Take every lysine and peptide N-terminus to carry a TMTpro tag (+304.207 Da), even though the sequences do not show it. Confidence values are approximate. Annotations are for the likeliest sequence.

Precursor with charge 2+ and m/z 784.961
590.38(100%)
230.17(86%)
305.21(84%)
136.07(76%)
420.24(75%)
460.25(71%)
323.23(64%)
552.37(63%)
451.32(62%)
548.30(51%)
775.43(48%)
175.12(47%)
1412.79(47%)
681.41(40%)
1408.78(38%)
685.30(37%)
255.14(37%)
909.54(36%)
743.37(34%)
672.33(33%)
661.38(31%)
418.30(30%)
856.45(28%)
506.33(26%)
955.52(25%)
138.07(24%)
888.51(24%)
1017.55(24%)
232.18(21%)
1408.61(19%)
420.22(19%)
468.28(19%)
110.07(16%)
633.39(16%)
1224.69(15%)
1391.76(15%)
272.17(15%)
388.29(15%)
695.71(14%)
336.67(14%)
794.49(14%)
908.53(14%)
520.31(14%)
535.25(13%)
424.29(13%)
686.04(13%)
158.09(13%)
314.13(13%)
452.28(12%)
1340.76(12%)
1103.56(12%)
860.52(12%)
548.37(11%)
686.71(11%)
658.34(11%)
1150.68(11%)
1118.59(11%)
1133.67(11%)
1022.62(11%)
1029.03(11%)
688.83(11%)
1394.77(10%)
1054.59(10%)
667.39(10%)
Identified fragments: 305.21 [intact tag]; 420.24 [b1]; 552.37 [y2]; 451.32 [y1]; 548.30 [b2]; 775.43 [b4]; 681.41 [y3]; 661.38 [b3]; 888.51 [b5]; 1017.55 [b6]; 633.39 [a3]; 794.49 [y4]; 908.53 [y5]; 520.31 [a2]; 860.52 [a5]; 1118.59 [b7]
Ranking:
1) DQINIETK	99%
Calculated monoisotopic mass: 1567.9067 Da; Intensity explained: 32%; Bond coverage: 7 of 7; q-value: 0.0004; Protein: Regulator of nonsense transcripts 2 (Upf2, A2AT37); Protein positions: 654-661; Taxon: Mus musculus; Residues the ladder does not order: none

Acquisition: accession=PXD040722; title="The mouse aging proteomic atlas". Material from Mus musculus was analysed. Sample details: strain: C57BL/6J; genotype: wild type; mixed in run: ages 6, 15, 24 and 30 months. Protease: trypsin. Source instrument: Orbitrap Fusion Lumos.